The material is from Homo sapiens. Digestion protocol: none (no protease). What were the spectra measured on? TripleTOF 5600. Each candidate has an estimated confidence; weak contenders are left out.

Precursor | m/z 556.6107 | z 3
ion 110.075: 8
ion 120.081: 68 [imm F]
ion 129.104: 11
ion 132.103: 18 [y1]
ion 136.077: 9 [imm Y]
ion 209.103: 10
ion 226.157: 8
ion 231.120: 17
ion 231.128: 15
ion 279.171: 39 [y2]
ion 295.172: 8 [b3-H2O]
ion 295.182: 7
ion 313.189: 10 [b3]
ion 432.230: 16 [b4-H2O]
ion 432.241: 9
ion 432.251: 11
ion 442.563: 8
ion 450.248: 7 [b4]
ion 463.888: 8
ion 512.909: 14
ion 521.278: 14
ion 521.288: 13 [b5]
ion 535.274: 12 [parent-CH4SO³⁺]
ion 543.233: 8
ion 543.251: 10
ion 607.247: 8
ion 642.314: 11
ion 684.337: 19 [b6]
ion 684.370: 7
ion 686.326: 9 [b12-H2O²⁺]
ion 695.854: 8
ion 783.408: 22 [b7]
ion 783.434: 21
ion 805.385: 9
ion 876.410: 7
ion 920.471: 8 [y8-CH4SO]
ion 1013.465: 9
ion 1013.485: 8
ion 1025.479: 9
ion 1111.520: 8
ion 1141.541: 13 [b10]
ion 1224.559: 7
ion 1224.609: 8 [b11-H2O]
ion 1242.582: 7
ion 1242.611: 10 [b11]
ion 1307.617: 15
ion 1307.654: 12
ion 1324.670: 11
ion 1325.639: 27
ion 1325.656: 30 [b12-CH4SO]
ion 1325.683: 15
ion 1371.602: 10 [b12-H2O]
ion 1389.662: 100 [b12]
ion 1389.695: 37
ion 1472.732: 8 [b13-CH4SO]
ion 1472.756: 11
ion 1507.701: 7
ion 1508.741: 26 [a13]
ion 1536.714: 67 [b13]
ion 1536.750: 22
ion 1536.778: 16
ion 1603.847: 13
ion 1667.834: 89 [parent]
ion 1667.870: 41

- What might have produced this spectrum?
  1. SPKHAYVKDDTM[Oxidation]FL, 99%

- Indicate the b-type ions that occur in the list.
  b3, b4, b5, b6, b7, b10, b11, b12 and b13.

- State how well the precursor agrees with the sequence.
  Calc. m/z 556.6081, error +4.7 ppm.